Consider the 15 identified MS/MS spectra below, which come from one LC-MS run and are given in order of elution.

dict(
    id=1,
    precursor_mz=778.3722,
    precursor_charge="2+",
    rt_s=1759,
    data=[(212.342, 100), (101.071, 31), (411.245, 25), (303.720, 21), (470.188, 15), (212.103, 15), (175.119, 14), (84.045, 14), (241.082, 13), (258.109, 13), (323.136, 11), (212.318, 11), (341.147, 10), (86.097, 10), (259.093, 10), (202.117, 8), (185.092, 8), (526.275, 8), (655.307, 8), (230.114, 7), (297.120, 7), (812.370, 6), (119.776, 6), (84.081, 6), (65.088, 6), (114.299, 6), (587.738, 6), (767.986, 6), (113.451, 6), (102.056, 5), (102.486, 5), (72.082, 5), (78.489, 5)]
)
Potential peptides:
* QTQEELTAEDHVR	0.90
Precursor error: +1.6 ppm; Share of listed intensity explained: 39%; Order taken from the database: Q1-T2, Q3-E9, H11-V12
Identified fragments: y1 at 175.119 | y3 at 411.245 | y4 at 526.275 | b2 at 230.114 | b2-H2O at 212.103 | b3-NH3 at 341.147 | b4-NH3 at 470.188 | a1 at 101.071 | a2 at 202.117 | imm. V at 72.082 | imm. E-H2O at 84.045 | imm. L/I at 86.097 | imm. E at 102.056

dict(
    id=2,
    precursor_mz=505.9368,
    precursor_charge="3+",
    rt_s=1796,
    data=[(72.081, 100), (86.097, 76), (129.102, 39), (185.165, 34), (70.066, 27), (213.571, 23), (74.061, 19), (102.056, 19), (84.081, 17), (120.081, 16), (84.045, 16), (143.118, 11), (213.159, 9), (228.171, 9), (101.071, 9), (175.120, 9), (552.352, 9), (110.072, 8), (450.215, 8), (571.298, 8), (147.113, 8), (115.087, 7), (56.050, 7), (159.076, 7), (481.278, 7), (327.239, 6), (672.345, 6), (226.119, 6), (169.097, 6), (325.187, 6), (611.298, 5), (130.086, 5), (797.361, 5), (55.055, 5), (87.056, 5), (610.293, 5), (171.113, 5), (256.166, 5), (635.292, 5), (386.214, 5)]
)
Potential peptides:
* VKVPAGVETGQQM[+15.9949]R	0.90
Precursor error: +0.7 ppm; Share of listed intensity explained: 49%; Order taken from the database: V1-K2, P4-G6, V7-T9, G10-Q11, Q12-M13
Identified fragments: y1 at 175.120 | y3 at 450.215 | y5 at 635.292 | b2 at 228.171 | b3 at 327.239 | b6 at 552.352 | y3-CH4SO at 386.214 | y5-CH4SO at 571.298 | y6-CH4SO at 672.345 | int. PAG at 226.119 | int. VPAG at 325.187 | imm. P at 70.066 | imm. V at 72.081 | imm. T at 74.061 | imm. E-H2O at 84.045 | imm. K-NH3 at 84.081 | imm. Q at 101.071 | imm. E at 102.056

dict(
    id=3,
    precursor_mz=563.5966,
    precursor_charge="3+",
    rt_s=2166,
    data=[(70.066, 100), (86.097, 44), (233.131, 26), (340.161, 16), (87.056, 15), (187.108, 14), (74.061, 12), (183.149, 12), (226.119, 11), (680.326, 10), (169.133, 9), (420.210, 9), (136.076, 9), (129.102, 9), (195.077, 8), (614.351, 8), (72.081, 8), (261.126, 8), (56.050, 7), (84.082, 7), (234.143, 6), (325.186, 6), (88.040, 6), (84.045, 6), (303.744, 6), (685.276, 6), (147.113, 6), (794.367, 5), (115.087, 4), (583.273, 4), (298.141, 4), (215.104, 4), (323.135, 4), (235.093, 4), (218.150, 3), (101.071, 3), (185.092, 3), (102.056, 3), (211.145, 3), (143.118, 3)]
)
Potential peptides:
* ETDPQNPINPYGESK	0.99
Precursor error: -0.6 ppm; Share of listed intensity explained: 73%; Order taken from the database: E1-N6, P7-I8, G12-E13
Identified fragments: y1 at 147.113 | y1^2 at 74.061 | y2 at 234.143 | y4 at 420.210 | y5 at 583.273 | y6 at 680.326 | y7 at 794.367 | b6 at 685.276 | y1-H2O at 129.102 | a1 at 102.056 | int. PI-CO at 183.149 | int. PI at 211.145 | int. PQ at 226.119 | int. PY at 261.126 | int. NPI at 325.186 | int. PQN at 340.161 | imm. P at 70.066 | imm. E-H2O at 84.045 | imm. K-NH3 at 84.082 | imm. L/I at 86.097 | imm. N at 87.056 | imm. D at 88.040 | imm. Q at 101.071 | imm. Y at 136.076

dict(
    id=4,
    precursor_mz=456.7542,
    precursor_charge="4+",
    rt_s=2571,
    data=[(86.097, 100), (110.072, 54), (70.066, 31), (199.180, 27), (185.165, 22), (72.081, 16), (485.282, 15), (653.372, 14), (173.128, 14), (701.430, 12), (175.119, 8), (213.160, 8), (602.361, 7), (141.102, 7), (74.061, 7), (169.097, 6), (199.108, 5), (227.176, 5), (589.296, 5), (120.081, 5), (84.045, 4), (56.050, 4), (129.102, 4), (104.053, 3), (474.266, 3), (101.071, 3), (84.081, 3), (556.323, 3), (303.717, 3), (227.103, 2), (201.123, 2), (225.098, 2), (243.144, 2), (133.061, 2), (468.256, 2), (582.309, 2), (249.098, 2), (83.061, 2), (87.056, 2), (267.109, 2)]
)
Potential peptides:
* LLPEHSIIMHPAPVNR	0.90
Precursor error: +0.0 ppm; Share of listed intensity explained: 78%; Order taken from the database: P3-H10, P13-N15
Identified fragments: y1 at 175.119 | y4 at 485.282 | y4^2 at 243.144 | y5 at 556.323 | y6 at 653.372 | b2 at 227.176 | y4-NH3 at 468.256 | a2 at 199.180 | int. PA-CO at 141.102 | int. PA at 169.097 | int. SI-CO at 173.128 | int. PE-CO at 199.108 | int. SI at 201.123 | int. HS at 225.098 | int. PE at 227.103 | int. EH-H2O at 249.098 | int. EH at 267.109 | imm. P at 70.066 | imm. V at 72.081 | imm. E-H2O at 84.045 | imm. L/I at 86.097 | imm. N at 87.056 | imm. M at 104.053 | imm. H at 110.072

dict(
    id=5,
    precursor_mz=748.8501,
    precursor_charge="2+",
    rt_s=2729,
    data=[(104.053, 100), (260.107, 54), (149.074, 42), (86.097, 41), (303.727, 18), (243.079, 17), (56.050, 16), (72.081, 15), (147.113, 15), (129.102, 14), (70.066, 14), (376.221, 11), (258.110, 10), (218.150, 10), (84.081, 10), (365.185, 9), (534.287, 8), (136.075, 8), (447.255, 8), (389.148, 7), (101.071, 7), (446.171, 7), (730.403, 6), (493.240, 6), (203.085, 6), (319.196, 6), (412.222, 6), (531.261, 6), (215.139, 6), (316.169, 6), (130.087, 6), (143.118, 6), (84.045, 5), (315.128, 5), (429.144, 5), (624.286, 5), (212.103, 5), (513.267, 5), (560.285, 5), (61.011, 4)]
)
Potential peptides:
* MQEGINSLMQM[+15.9949]AK	0.98
Precursor error: +1.6 ppm; Share of listed intensity explained: 63%; Order taken from the database: M1-Q2, I5-L8
Identified fragments: y1 at 147.113 | y2 at 218.150 | y3 at 365.185 | y4 at 493.240 | y5 at 624.286 | b2 at 260.107 | b3 at 389.148 | b4 at 446.171 | y1-H2O at 129.102 | y1-NH3 at 130.087 | y5-CH4SO at 560.285 | b2-NH3 at 243.079 | b4-NH3 at 429.144 | int. QE at 258.110 | int. QEG at 315.128 | imm. E-H2O at 84.045 | imm. K-NH3 at 84.081 | imm. L/I at 86.097 | imm. Q at 101.071 | imm. M at 104.053

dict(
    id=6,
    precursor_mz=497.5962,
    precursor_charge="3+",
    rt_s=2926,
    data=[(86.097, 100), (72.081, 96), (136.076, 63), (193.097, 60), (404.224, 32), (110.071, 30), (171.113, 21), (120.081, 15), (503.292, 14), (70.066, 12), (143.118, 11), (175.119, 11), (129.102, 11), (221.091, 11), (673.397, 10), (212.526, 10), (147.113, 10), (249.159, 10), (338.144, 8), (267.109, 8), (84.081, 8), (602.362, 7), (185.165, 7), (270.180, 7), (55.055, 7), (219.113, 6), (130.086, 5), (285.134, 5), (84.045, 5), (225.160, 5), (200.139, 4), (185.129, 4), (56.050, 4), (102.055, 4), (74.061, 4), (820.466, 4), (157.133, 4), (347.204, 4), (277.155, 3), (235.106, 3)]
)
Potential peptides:
* GYLAEHFAVVGTAR	0.99
Precursor error: -0.7 ppm; Share of listed intensity explained: 87%; Order taken from the database: G1-Y2, L3-H6, T12-A13
Identified fragments: y1 at 175.119 | y3 at 347.204 | y4 at 404.224 | y5 at 503.292 | y6 at 602.362 | y7 at 673.397 | y8 at 820.466 | b2 at 221.091 | a2 at 193.097 | int. AV-CO at 143.118 | int. LA-CO at 157.133 | int. AV at 171.113 | int. LA at 185.129 | int. FA at 219.113 | int. YL-CO at 249.159 | int. EH at 267.109 | int. AVV at 270.180 | int. YL at 277.155 | int. HF at 285.134 | int. AEH at 338.144 | imm. V at 72.081 | imm. T at 74.061 | imm. E-H2O at 84.045 | imm. L/I at 86.097 | imm. E at 102.055 | imm. H at 110.071 | imm. F at 120.081 | imm. Y at 136.076

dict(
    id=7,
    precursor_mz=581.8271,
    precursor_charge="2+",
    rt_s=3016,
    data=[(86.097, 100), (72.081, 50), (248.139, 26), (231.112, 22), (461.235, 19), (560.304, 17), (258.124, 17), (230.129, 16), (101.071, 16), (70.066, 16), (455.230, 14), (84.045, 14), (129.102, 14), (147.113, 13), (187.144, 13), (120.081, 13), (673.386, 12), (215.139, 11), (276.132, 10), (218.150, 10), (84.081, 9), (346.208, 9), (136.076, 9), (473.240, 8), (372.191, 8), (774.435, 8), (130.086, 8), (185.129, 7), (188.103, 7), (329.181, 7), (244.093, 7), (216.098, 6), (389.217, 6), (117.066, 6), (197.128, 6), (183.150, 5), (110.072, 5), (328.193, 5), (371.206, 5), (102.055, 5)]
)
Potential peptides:
* QFLTLVDQAK	0.99
Precursor error: +0.2 ppm; Share of listed intensity explained: 80%; Order taken from the database: Q1-F2
Identified fragments: y1 at 147.113 | y2 at 218.150 | y3 at 346.208 | y4 at 461.235 | y5 at 560.304 | y6 at 673.386 | y7 at 774.435 | b2 at 276.132 | b3 at 389.217 | y1-H2O at 129.102 | y1-NH3 at 130.086 | y3-NH3 at 329.181 | y6-H2O^2 at 328.193 | b2-H2O at 258.124 | b3-H2O at 371.206 | b3-NH3 at 372.191 | b4-NH3 at 473.240 | a1 at 101.071 | a2 at 248.139 | int. LT-CO at 187.144 | int. LT-H2O at 197.128 | int. LT at 215.139 | int. DQ-CO at 216.098 | int. DQ at 244.093 | imm. V at 72.081 | imm. Q-NH3 at 84.045 | imm. K-NH3 at 84.081 | imm. L/I at 86.097 | imm. F at 120.081

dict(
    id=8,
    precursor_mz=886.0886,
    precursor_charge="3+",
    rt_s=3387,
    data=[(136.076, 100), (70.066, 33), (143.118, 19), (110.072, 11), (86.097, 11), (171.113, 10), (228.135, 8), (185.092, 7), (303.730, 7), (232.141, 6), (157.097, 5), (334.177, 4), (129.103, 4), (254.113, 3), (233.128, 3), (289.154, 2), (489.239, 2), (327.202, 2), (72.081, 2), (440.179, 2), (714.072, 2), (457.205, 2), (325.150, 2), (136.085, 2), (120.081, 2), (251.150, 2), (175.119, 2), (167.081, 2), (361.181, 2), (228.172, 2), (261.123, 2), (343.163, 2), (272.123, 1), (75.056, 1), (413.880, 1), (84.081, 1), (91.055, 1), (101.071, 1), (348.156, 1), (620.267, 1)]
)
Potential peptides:
* GIYPSSANYSTDLHSLGQYIQEGR	0.90
Precursor error: -4.7 ppm; Share of listed intensity explained: 84%; Order taken from the database: G1-I2, P4-I20
Identified fragments: y1 at 175.119 | y2 at 232.141 | y3 at 361.181 | y4 at 489.239 | b2 at 171.113 | b3 at 334.177 | a2 at 143.118 | int. PS-CO at 157.097 | int. PS-H2O at 167.081 | int. PS at 185.092 | int. YP-CO at 233.128 | int. LH at 251.150 | int. PSS-H2O at 254.113 | int. YP at 261.123 | int. PSS at 272.123 | int. PSSA at 343.163 | int. YPS at 348.156 | int. PSSAN at 457.205 | int. PSSANY at 620.267 | imm. P at 70.066 | imm. L/I at 86.097 | imm. Q at 101.071 | imm. H at 110.072 | imm. Y at 136.076

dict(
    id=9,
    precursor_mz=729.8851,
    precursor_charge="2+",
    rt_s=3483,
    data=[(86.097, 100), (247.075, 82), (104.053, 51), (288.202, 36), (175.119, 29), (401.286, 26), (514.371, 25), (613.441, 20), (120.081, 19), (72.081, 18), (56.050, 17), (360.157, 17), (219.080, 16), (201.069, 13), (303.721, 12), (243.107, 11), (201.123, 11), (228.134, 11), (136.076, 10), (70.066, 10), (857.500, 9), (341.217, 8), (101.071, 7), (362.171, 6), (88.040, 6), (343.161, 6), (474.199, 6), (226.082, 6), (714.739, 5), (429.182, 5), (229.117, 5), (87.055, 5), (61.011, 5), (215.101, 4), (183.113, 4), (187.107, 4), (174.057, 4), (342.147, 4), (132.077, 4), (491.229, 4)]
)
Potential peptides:
* MDLNQEDVLILR	0.99
Precursor error: +0.6 ppm; Share of listed intensity explained: 80%; Order taken from the database: M1-D2, E6-D7
Identified fragments: y1 at 175.119 | y2 at 288.202 | y3 at 401.286 | y4 at 514.371 | y5 at 613.441 | y7 at 857.500 | b2 at 247.075 | b3 at 360.157 | b4 at 474.199 | b3-H2O at 342.147 | a2 at 219.080 | int. DV-CO at 187.107 | int. DL-CO at 201.123 | int. DV at 215.101 | int. LN at 228.134 | int. DL at 229.117 | int. NQ at 243.107 | int. DLN at 343.161 | imm. V at 72.081 | imm. L/I at 86.097 | imm. N at 87.055 | imm. D at 88.040 | imm. Q at 101.071 | imm. M at 104.053

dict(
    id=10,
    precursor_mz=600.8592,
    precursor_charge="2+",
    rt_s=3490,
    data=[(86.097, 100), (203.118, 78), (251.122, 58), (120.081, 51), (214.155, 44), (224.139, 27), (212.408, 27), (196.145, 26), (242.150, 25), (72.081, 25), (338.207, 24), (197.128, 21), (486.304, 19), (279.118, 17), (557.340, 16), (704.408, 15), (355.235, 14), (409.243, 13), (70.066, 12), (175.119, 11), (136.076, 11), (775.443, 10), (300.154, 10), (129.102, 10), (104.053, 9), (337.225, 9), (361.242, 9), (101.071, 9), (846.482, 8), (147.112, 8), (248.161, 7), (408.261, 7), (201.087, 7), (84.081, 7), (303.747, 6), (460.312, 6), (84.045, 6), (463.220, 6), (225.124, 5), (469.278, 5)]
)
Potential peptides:
* QLLAAFAPITR	0.99
Precursor error: +1.0 ppm; Share of listed intensity explained: 55%; Order taken from the database: Q1-L2, P8-T10
Identified fragments: y1 at 175.119 | y4 at 486.304 | y5 at 557.340 | y6 at 704.408 | y7 at 775.443 | y8 at 846.482 | b2 at 242.150 | b3 at 355.235 | y4-NH3 at 469.278 | b2-H2O at 224.139 | b2-NH3 at 225.124 | b3-H2O at 337.225 | b3-NH3 at 338.207 | b4-H2O at 408.261 | b4-NH3 at 409.243 | a1 at 101.071 | a2 at 214.155 | imm. P at 70.066 | imm. Q-NH3 at 84.045 | imm. L/I at 86.097 | imm. F at 120.081

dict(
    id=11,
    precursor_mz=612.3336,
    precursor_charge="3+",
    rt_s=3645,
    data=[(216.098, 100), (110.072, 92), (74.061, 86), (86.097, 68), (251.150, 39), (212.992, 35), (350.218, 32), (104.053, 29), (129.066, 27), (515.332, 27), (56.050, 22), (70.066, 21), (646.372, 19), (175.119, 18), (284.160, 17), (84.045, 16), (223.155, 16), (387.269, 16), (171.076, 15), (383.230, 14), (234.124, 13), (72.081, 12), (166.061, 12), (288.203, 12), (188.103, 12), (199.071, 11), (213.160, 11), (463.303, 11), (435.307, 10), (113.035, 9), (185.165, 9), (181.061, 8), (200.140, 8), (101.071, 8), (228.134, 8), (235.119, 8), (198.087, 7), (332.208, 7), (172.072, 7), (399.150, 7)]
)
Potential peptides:
* TNIVLHPADDLMQVLR	0.90
Precursor error: +1.0 ppm; Share of listed intensity explained: 78%; Order taken from the database: T1-N2, I3-L11
Identified fragments: y1 at 175.119 | y2 at 288.203 | y3 at 387.269 | y4 at 515.332 | y5 at 646.372 | b2 at 216.098 | b2-H2O at 198.087 | b2-NH3 at 199.071 | a1 at 74.061 | a2 at 188.103 | int. IV-CO at 185.165 | int. NI-CO at 200.140 | int. IV at 213.160 | int. LH-CO at 223.155 | int. NI at 228.134 | int. HP at 235.119 | int. LH at 251.150 | int. VLH at 350.218 | int. PADD at 399.150 | int. IVLH at 463.303 | imm. P at 70.066 | imm. V at 72.081 | imm. Q-NH3 at 84.045 | imm. L/I at 86.097 | imm. Q at 101.071 | imm. M at 104.053 | imm. H at 110.072

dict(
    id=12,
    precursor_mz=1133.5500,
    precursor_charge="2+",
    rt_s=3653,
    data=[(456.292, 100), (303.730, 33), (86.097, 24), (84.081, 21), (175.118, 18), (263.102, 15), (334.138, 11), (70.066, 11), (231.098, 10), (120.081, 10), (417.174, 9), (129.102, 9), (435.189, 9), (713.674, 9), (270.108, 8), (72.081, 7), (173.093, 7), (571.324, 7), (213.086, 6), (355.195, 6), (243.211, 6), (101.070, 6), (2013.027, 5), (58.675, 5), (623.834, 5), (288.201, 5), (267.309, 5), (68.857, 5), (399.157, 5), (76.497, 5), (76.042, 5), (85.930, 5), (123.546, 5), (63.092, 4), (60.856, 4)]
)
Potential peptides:
* FDATETGISVAGQVDGFDPALR	0.90
Precursor error: -2.6 ppm; Share of listed intensity explained: 63%; Order taken from the database: F1-D2, E5-F17, P19-A20
Identified fragments: y1 at 175.118 | y2 at 288.201 | y4 at 456.292 | y5 at 571.324 | b2 at 263.102 | b3 at 334.138 | b4 at 435.189 | b4-H2O at 417.174 | int. AT at 173.093 | int. DP at 213.086 | int. TE at 231.098 | imm. P at 70.066 | imm. V at 72.081 | imm. L/I at 86.097 | imm. Q at 101.070 | imm. F at 120.081

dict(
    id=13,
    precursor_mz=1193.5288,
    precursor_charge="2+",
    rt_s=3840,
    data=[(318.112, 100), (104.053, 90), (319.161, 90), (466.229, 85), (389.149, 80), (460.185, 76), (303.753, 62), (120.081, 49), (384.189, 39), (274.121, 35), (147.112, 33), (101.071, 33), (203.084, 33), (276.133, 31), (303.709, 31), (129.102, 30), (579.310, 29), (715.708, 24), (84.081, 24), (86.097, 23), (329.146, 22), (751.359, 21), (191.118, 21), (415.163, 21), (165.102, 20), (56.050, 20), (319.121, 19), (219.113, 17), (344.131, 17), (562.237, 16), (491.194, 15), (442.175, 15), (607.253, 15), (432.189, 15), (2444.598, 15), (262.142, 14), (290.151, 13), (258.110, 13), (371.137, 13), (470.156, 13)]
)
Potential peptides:
* ADMAAFQQDDEGAATLGDIFGDK	0.90
Precursor error: -0.0 ppm; Share of listed intensity explained: 77%; Order taken from the database: A1-M3, Q7-L16, G17-D18
Identified fragments: y1 at 147.112 | y2 at 262.142 | y3 at 319.161 | y4 at 466.229 | y5 at 579.310 | y7 at 751.359 | b3 at 318.112 | b4 at 389.149 | b5 at 460.185 | b6 at 607.253 | y1-H2O at 129.102 | b4-H2O at 371.137 | b5-H2O at 442.175 | a5 at 432.189 | int. AF-CO at 191.118 | int. MA at 203.084 | int. AF at 219.113 | int. EGA at 258.110 | int. MAA at 274.121 | int. FQ at 276.133 | int. AAF at 290.151 | int. EGAA at 329.146 | imm. K-NH3 at 84.081 | imm. L/I at 86.097 | imm. Q at 101.071 | imm. M at 104.053 | imm. F at 120.081

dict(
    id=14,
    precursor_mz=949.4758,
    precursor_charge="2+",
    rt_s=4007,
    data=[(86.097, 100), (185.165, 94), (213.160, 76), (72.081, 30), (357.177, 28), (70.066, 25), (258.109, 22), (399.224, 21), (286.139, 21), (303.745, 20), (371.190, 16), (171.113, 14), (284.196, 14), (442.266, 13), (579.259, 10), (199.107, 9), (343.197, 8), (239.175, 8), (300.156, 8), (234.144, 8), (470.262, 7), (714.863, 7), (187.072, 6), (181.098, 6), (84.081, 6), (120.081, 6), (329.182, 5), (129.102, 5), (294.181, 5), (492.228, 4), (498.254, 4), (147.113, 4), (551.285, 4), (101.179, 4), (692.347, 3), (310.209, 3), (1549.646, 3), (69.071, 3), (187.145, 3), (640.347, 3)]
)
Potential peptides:
* IVADAPTIFDYLSEESK	0.99
Precursor error: +0.7 ppm; Share of listed intensity explained: 84%; Order taken from the database: I1-V2, P6-Y11
Identified fragments: y1 at 147.113 | y2 at 234.144 | y4 at 492.228 | y5 at 579.259 | y6 at 692.347 | b2 at 213.160 | b3 at 284.196 | b4 at 399.224 | b5 at 470.262 | y1-H2O at 129.102 | a2 at 185.165 | a5 at 442.266 | int. VA at 171.113 | int. PT-H2O at 181.098 | int. AD at 187.072 | int. PT at 199.107 | int. ADA at 258.109 | int. VAD at 286.139 | int. VADA at 357.177 | imm. P at 70.066 | imm. V at 72.081 | imm. K-NH3 at 84.081 | imm. L/I at 86.097 | imm. F at 120.081

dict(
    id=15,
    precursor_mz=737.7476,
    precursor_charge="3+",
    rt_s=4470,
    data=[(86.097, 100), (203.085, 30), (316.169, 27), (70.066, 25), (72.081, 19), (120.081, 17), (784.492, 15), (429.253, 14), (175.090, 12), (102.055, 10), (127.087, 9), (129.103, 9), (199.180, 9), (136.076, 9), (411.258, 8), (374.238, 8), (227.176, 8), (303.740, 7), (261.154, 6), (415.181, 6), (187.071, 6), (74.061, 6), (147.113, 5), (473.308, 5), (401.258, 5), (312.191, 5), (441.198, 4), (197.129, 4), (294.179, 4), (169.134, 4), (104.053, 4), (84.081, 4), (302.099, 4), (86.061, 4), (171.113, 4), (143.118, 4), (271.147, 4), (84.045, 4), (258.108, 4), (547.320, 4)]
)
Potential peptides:
* AMLIIADDITGEALPTLVLNK	0.90
Precursor error: -1.0 ppm; Share of listed intensity explained: 83%; Order taken from the database: A1-M2, I5-L14, P15-L17
Identified fragments: y1 at 147.113 | y1^2 at 74.061 | y2 at 261.154 | y3 at 374.238 | y4 at 473.308 | y7 at 784.492 | b2 at 203.085 | b3 at 316.169 | b4 at 429.253 | y1-H2O at 129.103 | a2 at 175.090 | a4 at 401.258 | int. AD at 187.071 | int. LI-CO at 199.180 | int. LI at 227.176 | int. GEA at 258.108 | int. LPT-H2O at 294.179 | int. ADD at 302.099 | int. LPT at 312.191 | int. PTLV at 411.258 | int. IADD at 415.181 | imm. P at 70.066 | imm. V at 72.081 | imm. E-H2O at 84.045 | imm. K-NH3 at 84.081 | imm. L/I at 86.097 | imm. E at 102.055 | imm. M at 104.053

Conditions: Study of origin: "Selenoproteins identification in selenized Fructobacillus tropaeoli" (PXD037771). The sample was taken from Fructobacillus tropaeoli. Sample details: strain: CRL 2034; material: cell-free extract; medium: MRSf; time: 24 h growth; extract: size-exclusion chromatography selenium peak fraction, trypsin digest. The digesting enzyme was trypsin. Instrument: Q Exactive HF; fragmentation: HCD.